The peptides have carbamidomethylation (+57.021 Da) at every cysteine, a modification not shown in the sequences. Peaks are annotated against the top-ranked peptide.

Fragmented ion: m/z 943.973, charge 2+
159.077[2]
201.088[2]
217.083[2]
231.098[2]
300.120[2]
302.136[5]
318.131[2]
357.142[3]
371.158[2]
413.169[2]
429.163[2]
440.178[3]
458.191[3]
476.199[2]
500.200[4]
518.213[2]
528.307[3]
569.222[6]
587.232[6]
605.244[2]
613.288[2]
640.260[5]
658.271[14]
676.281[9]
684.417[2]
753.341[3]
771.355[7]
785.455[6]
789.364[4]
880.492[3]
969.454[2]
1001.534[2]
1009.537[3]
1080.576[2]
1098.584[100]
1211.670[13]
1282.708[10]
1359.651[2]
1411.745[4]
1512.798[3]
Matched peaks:
- 528.307: y5
- 785.455: y7
- 1001.534: y9
- 1098.584: y10
- 1211.670: y11
- 1282.708: y12
- 1411.745: y13
- 1512.798: y14
- 159.077: b2
- 476.199: b5
- 605.244: b6
- 676.281: b7
- 789.364: b8
- 1359.651: b13
- 201.088: y2-H2O
- 1080.576: y10-H2O
- 357.142: b4-H2O
- 458.191: b5-H2O
- 587.232: b6-H2O
- 658.271: b7-H2O
- 771.355: b8-H2O
- 217.083: internal SE
- 231.098: internal ET
- 300.120: internal SET-H2O
- 302.136: internal TEA
- 318.131: internal SET
Best match: SASETEALPSETRPLVEA (high, 99%)
Chemical formula: C79H131N21O32
Theoretical neutral mass: 1885.9269 Da
Share of listed intensity explained: 84%
Backbone bonds with an ion: 9 of 17
Protein match: Probable methyltransferase-like protein 25 (METTL25, Q8N6Q8)
Location: 65-82
Observed mass: 1885.931 Da
Residues the ladder does not order: S1-A2, S3-E4, S10-E11, T12-R13, P14-A18

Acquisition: The sample originates from Homo sapiens. Fragmented by HCD.